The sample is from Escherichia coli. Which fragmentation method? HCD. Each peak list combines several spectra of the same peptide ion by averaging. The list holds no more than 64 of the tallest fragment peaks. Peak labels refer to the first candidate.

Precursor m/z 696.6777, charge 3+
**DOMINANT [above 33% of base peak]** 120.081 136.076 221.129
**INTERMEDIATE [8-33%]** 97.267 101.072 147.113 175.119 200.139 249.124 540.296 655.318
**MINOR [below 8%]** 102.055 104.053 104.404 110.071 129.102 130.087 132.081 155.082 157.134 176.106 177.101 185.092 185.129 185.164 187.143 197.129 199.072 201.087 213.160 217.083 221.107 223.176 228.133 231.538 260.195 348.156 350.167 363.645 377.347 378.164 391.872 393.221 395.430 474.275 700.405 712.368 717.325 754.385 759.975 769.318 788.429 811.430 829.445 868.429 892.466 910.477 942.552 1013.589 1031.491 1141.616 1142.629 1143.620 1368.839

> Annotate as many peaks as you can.
102.06 imm. E, 110.07 imm. H, 120.08 imm. F, 136.08 imm. Y, 175.12 y1, 200.14 a2, 228.13 b2, 350.17 int SVY, 393.22 y3, 540.30 y4, 655.32 y5, 754.39 y6, 868.43 y7, 910.48 b8-H2O

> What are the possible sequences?
NLYHTLSVYENVDFFAR, probability 98%

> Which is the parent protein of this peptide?
Ribosome-associated ATPase (rbbA, P37624), residues 99 to 115.

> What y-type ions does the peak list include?
y1, y3, y4, y5, y6 and y7.

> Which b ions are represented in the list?
b2.